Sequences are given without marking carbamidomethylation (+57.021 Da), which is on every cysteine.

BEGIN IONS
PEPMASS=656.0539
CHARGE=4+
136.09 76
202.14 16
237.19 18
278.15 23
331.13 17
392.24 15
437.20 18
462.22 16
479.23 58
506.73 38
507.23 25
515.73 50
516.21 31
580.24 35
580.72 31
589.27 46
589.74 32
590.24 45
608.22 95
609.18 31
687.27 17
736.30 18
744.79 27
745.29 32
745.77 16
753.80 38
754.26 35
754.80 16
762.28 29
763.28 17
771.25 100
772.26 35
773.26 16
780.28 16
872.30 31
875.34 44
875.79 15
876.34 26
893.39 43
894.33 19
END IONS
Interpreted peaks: 278.15 = y2 +MK; 392.24 = y3 +N; 479.23 = y4 +S; 608.22 = y5 +E; 771.25 = y6 +Y; 872.30 = y7 +T; 437.20 = b4; 780.28 = b7 +TQN; 893.39 = b8 +I; 515.73 = b9++ +H; 589.27 = b10++ +F; 753.80 = b13++ +ITD; 875.34 = b15++ +QD; 462.22 = y4-NH3; 762.28 = b7-H2O; 687.27 = b12-H2O++; 744.79 = b13-H2O++; 136.09 = imm Y; 609.18 = y5 M+1; 772.26 = y6 M+1; 894.33 = b8 M+1
Match: EGIHTQNIHFITDQDTYESNMK, confident, 99%
PTMs: none; Molecular formula: C112H169N31O40S; Theoretical neutral mass: 2620.1864 Da; Precursor mass error: +0.0 ppm; Matched intensity: 63%; Cleavages seen: 12 of 21; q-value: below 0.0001; Taxon: Trichodesmium erythraeum; Precursor neutral mass: 2620.186 Da; Residues the ladder does not order: E1-H4, T5-N7, I11-D13, Q14-D15, M21-K22

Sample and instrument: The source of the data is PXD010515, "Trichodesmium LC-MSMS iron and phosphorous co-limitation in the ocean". The specimen is from Trichodesmium erythraeum IMS101. Sample conditions: strain: IMS101. Peptides were generated by digestion with trypsin. Source instrument: Orbitrap Fusion. The fragment scans are low resolution (about ±0.5 m/z).